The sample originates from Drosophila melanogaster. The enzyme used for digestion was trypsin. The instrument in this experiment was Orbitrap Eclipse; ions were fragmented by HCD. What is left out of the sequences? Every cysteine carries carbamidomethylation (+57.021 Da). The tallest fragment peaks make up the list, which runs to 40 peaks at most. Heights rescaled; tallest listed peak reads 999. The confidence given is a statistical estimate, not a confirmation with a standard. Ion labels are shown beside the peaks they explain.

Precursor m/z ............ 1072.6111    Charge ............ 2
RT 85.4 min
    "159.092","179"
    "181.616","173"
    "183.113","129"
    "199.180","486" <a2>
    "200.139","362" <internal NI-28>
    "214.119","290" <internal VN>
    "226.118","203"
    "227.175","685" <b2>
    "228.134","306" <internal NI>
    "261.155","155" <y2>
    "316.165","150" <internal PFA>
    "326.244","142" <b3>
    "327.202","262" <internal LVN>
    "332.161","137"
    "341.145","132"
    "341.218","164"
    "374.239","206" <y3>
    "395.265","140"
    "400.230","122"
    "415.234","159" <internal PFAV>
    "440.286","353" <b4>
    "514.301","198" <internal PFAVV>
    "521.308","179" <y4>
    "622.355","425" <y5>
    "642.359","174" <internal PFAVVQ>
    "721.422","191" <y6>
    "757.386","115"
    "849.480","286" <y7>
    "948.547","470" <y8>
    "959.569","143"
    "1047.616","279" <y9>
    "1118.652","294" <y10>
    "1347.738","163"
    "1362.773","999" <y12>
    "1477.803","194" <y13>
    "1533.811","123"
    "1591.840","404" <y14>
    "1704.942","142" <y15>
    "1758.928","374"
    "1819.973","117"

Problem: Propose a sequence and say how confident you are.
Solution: LLVNINDPFAVVQVTFLNK
Confidence: firm